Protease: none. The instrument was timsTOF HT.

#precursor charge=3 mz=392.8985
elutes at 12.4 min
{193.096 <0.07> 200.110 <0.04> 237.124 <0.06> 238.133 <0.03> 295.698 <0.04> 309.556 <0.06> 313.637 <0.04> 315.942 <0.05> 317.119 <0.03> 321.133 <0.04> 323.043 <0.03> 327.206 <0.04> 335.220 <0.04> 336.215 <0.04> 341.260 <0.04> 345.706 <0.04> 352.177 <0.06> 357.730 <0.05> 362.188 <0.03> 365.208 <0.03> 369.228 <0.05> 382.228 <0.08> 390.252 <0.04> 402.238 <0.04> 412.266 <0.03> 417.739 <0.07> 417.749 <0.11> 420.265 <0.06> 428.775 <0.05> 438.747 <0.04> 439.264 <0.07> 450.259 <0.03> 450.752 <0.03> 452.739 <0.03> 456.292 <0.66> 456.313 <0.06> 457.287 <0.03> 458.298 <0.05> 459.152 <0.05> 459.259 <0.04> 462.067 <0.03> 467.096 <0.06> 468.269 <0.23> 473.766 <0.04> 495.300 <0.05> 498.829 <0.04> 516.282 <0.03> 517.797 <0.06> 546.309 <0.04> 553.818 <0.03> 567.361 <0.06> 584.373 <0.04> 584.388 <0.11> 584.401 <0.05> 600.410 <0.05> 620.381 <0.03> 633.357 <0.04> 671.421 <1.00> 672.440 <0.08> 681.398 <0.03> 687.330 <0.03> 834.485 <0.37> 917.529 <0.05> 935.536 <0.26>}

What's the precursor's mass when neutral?
1175.674 Da; that is (m/z − 1.00728) times 3.

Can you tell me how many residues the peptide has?
The peptide has 11 residues.

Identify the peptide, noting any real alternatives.
AAVTYSKPRLA - 99%

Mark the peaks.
{"327.206": "y6-H2O 2+", "336.215": "y6 2+", "417.749": "y7 2+", "439.264": "y4-NH3", "456.292": "y4", "459.259": "y8-H2O 2+", "468.269": "y8 2+", "517.797": "y9 2+", "567.361": "y5-NH3", "584.388": "y5", "671.421": "y6", "834.485": "y7", "917.529": "y8-H2O", "935.536": "y8"}

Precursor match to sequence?
Calc. m/z 392.8960, error +6.3 ppm.